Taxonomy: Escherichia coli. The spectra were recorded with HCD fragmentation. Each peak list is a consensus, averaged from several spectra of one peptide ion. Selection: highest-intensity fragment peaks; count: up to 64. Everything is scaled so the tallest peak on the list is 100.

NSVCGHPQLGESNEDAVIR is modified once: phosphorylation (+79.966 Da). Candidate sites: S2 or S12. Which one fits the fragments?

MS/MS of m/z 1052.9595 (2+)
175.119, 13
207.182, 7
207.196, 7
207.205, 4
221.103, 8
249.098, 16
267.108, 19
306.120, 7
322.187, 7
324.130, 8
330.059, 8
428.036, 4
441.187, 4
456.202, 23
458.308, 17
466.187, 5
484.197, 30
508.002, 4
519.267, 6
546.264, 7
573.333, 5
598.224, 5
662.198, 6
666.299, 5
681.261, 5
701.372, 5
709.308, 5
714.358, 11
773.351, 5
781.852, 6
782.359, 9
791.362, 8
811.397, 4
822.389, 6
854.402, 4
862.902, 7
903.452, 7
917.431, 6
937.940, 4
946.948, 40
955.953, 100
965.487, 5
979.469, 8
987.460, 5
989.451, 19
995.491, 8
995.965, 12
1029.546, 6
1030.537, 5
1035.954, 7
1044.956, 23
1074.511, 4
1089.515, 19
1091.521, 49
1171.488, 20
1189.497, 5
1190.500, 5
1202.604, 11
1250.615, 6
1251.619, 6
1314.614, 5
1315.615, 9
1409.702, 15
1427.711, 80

The ions y13++ at 714.358, y10+ at 1089.515 and y13+ at 1427.711 fit S2 and not S12. Site assignment: S2 (NS[Phospho]VCGHPQLGESNEDAVIR).

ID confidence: 0.99
Interpreted peaks: 1427.71 [y13+], 946.95 [y18-H3PO4++], 1089.52 [y10+], 458.31 [y4+], 1409.70 [y13-H2O+], 175.12 [y1+], 714.36 [y13++], 1202.60 [y11+], 903.45 [y8+], 862.90 [y16++], 573.33 [y5+], 811.40 [y15++]